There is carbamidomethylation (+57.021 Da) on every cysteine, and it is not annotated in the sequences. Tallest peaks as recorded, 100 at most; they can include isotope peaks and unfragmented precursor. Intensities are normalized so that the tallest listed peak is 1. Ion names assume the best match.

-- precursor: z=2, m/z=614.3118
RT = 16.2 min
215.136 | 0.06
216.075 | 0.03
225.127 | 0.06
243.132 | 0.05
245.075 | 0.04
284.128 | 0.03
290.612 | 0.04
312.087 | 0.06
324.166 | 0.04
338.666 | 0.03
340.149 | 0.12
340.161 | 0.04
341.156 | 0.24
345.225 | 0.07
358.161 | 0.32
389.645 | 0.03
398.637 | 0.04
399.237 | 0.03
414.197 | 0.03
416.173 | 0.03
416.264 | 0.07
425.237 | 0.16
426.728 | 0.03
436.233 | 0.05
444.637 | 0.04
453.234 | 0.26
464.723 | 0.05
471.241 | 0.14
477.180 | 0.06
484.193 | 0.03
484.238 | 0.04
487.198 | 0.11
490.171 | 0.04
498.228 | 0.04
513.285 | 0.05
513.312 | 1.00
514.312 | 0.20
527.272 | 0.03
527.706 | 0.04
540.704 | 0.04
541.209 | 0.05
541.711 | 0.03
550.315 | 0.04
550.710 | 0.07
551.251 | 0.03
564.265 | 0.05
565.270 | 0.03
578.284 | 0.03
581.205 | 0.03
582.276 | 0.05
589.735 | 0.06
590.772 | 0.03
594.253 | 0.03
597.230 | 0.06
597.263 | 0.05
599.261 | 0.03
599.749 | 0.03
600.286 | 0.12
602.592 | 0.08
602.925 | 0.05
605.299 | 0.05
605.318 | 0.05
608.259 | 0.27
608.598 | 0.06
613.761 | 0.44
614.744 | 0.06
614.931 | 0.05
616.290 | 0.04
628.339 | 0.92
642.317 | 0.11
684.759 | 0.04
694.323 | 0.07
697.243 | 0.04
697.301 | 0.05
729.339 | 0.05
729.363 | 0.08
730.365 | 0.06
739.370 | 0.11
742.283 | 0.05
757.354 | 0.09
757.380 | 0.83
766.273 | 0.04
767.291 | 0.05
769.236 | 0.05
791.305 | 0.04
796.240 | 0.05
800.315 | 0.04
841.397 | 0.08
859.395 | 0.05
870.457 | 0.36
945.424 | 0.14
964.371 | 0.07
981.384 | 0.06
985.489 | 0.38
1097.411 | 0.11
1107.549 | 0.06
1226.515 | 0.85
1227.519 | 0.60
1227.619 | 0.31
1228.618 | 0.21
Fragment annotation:
y3 +AVR: 345.225
y4 +A: 416.264
y5 +P: 513.312
y6 +D: 628.339
y7 +E: 757.380
y8 +L: 870.457
y9 +D: 985.489
b2 +EL: 243.132
b3 +D: 358.161
b4 +L: 471.241
b5 +E: 600.286
y4-NH3: 399.237
y7-H2O: 739.370
y8-H2O²⁺: 426.728
y9-H2O²⁺: 484.238
b2-H2O: 225.127
b3-H2O: 340.149
b4-H2O: 453.234
b5-H2O: 582.276
b6-H2O: 697.301
a2: 215.136
precursor-H2O²⁺: 605.299
precursor: 1227.619
internal ED: 245.075
y5 isotope: 514.312
precursor isotope: 1228.618
Match: ELDLEDPAAVR, 99%
Calculated mass: 1226.6143 Da | Error: -4.3 ppm | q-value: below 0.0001 | Species: Akkermansia muciniphila

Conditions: Species sampled: Akkermansia muciniphila ATCC BAA-835. Sample details: strain: ATCC BAA-835; treatment: monoculture; medium: BHI base medium; material: cell pellet; time: 24 h. Proteins were digested with trypsin. Recorded on timsTOF Pro.